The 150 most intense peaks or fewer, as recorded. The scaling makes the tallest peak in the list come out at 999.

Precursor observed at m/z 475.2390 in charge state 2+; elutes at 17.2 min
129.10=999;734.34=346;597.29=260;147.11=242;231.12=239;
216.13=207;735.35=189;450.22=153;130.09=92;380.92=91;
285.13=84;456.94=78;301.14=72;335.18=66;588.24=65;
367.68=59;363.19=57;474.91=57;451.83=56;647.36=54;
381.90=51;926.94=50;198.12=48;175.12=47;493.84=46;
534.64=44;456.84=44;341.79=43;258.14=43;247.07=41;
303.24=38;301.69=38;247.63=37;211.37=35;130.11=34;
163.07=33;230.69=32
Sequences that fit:
- SKHFSSEK - 99%
Modified residues: none
Molecular formula: C41H64N12O14
Calculated mass: 948.4665 Da
Precursor mass error: -3.2 ppm
Intensity explained: 69%
Bond coverage: 5 of 7
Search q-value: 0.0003
Protein: Monocarboxylate transporter 1 (Slc16a1, P53987)
Residues: 283-290
Matched peaks: y1 147.11, y3 363.19, y4 450.22, y5 597.29, y6 734.34, y6++ 367.68, b2 216.13, y1-H2O 129.10, y1-NH3 130.09, y2-H2O 258.14, b2-H2O 198.12, b3-H2O 335.18, int HF 285.13, y1-H2O 13C 130.11, y6 13C 735.35

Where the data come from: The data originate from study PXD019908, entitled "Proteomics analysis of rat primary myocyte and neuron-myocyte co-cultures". The biological source of the sample is Rattus norvegicus. Proteolysis: trypsin. Data were collected on Q Exactive.